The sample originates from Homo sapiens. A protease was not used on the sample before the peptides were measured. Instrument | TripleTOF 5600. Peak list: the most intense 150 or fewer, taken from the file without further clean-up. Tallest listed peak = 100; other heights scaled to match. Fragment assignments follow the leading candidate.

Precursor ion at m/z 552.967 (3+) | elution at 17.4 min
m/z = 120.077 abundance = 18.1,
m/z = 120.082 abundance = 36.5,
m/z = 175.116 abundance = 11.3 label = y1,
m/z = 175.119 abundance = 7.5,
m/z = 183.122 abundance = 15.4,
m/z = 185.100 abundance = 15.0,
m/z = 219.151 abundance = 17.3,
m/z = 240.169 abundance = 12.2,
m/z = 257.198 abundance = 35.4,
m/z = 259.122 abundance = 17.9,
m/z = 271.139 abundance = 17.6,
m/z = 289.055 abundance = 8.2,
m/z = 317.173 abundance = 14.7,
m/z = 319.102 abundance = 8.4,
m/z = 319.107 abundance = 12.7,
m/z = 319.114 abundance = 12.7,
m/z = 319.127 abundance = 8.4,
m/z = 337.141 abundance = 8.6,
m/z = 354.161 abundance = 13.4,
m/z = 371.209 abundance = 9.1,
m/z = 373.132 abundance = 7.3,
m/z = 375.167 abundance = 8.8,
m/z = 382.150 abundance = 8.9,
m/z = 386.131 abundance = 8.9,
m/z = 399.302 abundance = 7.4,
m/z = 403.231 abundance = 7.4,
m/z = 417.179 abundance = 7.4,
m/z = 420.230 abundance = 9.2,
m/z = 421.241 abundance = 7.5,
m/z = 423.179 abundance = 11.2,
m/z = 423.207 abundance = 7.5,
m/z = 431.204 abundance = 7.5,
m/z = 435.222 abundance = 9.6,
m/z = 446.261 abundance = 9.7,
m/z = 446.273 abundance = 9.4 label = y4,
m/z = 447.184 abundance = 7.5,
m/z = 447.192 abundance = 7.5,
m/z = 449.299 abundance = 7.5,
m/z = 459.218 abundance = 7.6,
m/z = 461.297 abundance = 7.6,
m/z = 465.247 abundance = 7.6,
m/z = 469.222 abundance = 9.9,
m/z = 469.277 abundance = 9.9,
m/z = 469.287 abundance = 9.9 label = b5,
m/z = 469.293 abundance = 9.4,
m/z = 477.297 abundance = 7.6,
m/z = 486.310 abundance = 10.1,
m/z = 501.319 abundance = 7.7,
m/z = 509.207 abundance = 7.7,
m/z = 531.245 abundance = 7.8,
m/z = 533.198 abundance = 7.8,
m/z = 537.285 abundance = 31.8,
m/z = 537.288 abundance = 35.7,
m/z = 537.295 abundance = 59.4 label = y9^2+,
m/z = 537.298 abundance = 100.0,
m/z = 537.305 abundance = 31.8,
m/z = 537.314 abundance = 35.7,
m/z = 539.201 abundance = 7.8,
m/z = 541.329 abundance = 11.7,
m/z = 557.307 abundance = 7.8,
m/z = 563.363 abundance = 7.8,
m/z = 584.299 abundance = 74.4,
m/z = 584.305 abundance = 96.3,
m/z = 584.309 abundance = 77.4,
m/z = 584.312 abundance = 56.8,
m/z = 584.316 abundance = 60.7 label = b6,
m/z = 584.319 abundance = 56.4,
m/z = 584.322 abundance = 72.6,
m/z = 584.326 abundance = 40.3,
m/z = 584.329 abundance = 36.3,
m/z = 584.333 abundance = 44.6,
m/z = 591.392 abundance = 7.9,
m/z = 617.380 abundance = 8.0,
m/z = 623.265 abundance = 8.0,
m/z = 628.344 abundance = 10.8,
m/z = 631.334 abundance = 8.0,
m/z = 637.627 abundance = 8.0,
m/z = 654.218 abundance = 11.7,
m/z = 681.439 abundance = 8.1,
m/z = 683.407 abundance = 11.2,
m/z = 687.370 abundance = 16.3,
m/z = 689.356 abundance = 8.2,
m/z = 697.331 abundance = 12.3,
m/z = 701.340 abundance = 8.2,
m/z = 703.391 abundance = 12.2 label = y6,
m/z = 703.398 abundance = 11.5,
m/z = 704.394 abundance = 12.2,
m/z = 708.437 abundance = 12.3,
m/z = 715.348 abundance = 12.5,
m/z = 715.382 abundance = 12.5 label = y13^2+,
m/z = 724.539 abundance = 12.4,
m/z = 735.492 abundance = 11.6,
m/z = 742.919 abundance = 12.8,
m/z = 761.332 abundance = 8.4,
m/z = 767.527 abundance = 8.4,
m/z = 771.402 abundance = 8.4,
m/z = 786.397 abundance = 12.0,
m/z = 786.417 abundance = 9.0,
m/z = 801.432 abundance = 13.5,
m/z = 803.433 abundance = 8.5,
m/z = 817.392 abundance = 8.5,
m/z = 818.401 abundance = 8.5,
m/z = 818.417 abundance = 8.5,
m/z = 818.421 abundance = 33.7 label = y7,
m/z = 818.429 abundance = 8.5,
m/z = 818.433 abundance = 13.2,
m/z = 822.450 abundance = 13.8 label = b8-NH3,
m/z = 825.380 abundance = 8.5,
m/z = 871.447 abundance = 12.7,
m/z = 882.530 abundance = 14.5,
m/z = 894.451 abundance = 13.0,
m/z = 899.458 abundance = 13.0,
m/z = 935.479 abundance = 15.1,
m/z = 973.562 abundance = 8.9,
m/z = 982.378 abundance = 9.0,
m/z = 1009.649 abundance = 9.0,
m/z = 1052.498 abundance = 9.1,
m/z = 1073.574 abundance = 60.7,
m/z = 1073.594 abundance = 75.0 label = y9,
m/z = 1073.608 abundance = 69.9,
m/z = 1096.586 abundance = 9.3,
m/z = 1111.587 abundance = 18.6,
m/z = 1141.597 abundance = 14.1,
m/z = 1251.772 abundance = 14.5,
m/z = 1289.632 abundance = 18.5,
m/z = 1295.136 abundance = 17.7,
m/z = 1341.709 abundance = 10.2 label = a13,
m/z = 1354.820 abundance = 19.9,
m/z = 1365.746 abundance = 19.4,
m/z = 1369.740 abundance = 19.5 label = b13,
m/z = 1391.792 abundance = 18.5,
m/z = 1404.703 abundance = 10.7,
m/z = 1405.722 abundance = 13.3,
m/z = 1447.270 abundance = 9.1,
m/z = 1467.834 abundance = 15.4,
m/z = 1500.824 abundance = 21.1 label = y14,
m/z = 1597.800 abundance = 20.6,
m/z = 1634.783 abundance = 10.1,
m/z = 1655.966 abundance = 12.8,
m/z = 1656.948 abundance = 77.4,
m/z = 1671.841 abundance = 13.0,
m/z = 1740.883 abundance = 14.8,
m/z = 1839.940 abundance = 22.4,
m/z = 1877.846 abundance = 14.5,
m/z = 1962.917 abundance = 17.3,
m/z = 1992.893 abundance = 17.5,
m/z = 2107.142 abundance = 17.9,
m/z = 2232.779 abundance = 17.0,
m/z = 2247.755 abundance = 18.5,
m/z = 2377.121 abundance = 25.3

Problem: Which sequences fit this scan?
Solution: RALAGDVRDWASAIR (almost certain)

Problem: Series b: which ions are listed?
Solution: b5, b6 and b13.